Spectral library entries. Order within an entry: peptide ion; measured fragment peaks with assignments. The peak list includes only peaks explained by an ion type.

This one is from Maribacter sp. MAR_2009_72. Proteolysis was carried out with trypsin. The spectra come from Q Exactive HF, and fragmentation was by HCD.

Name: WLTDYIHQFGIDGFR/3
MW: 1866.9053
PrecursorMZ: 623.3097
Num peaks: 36
136.076 66 immonium Y
158.093 8 y(1)-NH3
159.092 100 immonium W
175.119 28 y(1)
187.145 6 internal LT-CO
197.129 8 internal LT-H2O
215.138 9 internal LT
217.082 10 internal TD
251.150 10 internal IH
266.125 18 internal HQ
272.176 96 a(2)
300.171 13 b(2)
330.166 9 internal LTD
379.209 97 y(3)
380.146 35 internal TDY
392.182 6 internal DYI
493.227 11 internal LTDY
494.235 22 y(4)
530.259 6 y(9)-NH3++
538.767 57 y(9)++
595.311 9 y(10)++
607.317 11 y(5)
647.318 11 y(6)-NH3
664.342 54 y(6)
676.839 13 y(11)++
734.355 13 y(12)++
776.369 9 y(13)-NH3++
784.877 38 y(13)++
811.409 84 y(7)
841.423 11 y(14)++
841.919 15 y(14)++ M+1
921.465 14 y(8)-H2O
922.447 25 y(8)-NH3
939.468 72 y(8)
1076.527 82 y(9)
1189.618 10 y(10)
Chance of being right: 0.99

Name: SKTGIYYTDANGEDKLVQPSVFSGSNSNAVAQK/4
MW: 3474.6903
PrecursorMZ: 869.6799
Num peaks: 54
242.150 9 internal AVA
258.145 14 y(2)-NH3
266.150 23 internal PSV-H2O
275.171 16 y(2)
284.162 10 internal PSV
285.157 7 internal NAV
329.182 7 y(3)-NH3
341.217 7 internal LVQ
346.209 77 y(3)
400.255 20 internal KTGI
445.279 26 y(4)
487.286 17 b(5)
516.314 20 y(5)
531.762 10 y(11)++
596.297 9 y(12)-H2O++
605.296 15 y(12)++
630.355 20 y(6)
650.351 25 b(6)
738.362 7 y(15)-NH3++
746.871 12 y(15)++
813.412 28 b(7)
822.380 9 b(15)++
831.430 38 y(8)
851.438 8 y(17)-H2O++
878.919 28 b(16)++
914.456 21 b(8)
918.467 36 y(9)
919.453 19 b(17)-H2O++
920.446 12 b(26)+++
928.456 45 b(17)++
957.481 13 y(10)-H2O
958.462 19 y(10)-NH3
975.483 100 y(10)
983.479 10 b(18)-H2O++
983.969 23 b(18)-NH3++
992.488 83 b(18)++
1011.476 12 b(9)-H2O
1029.494 23 b(9)
1044.497 24 y(11)-H2O
1045.502 25 y(11)-NH3
1062.515 97 y(11)
1075.534 45 b(20)-H2O++
1084.533 14 b(20)++
1085.026 25 b(20)++ M+1
1100.524 14 b(10)
1125.056 12 b(21)-H2O++
1134.070 39 b(21)++
1191.564 15 y(12)-H2O
1209.586 72 y(12)
1308.651 10 y(13)
1400.621 10 b(13)
1492.733 10 y(15)
1515.648 13 b(14)
1855.902 11 b(17)
Chance of being right: 0.99

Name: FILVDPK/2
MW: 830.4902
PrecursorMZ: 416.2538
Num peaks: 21
70.065 10 immonium P
72.081 17 immonium V
84.081 19 immonium K-NH3
86.097 75 immonium L/I
101.107 4 immonium K
120.081 75 immonium F
129.102 31 y(1)-H2O
130.086 14 y(1)-NH3
147.112 35 y(1)
185.164 6 internal LV-CO
213.159 4 internal LV
215.102 7 internal VD
226.155 14 y(2)-H2O
233.164 74 a(2)
244.165 100 y(2)
261.160 22 b(2)
328.186 8 internal LVD
359.192 4 y(3)
458.256 4 y(4)
571.345 25 y(5)
684.426 3 y(6)
Chance of being right: 0.99

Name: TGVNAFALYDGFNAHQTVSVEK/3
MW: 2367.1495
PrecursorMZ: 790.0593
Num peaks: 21
240.133 42 b(3)-H2O
258.145 86 b(3)
276.156 39 y(2)
426.197 47 b(5)-NH3
443.226 35 b(5)
462.256 80 y(4)
658.835 71 y(12)++
716.356 49 y(13)++
772.428 64 y(7)-H2O
797.882 65 y(14)++
798.381 100 y(14)++ M+1
854.417 55 y(15)++
881.437 39 y(16)-NH3++
889.941 88 y(16)++
927.494 64 y(8)
1047.502 38 y(19)-NH3++
1095.564 37 y(10)-NH3
1105.549 53 y(20)++
1316.651 57 y(12)
1431.685 36 y(13)
1594.747 40 y(14)
Chance of being right: 0.99

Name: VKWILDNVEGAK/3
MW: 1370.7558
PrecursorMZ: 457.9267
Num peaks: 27
101.108 5 immonium K
102.055 6 immonium E
129.102 100 y(1)-H2O
130.086 16 y(1)-NH3
147.113 33 y(1)
159.092 19 immonium W
200.140 4 y(2)-H2O
201.123 10 y(2)-NH3
218.150 7 y(2)
228.171 11 b(2)
258.145 10 y(3)-NH3
275.172 48 y(3)
342.202 4 internal ILD
386.205 27 y(4)-H2O
404.214 43 y(4)
414.250 9 b(3)
428.265 8 internal KWI
503.283 18 y(5)
527.332 19 b(4)
600.303 7 y(6)-NH3
617.322 15 y(6)
636.850 4 y(11)++
715.324 15 y(7)-NH3
732.352 32 y(7)
845.437 9 y(8)
869.489 7 b(7)
958.512 5 y(9)
Chance of being right: 0.99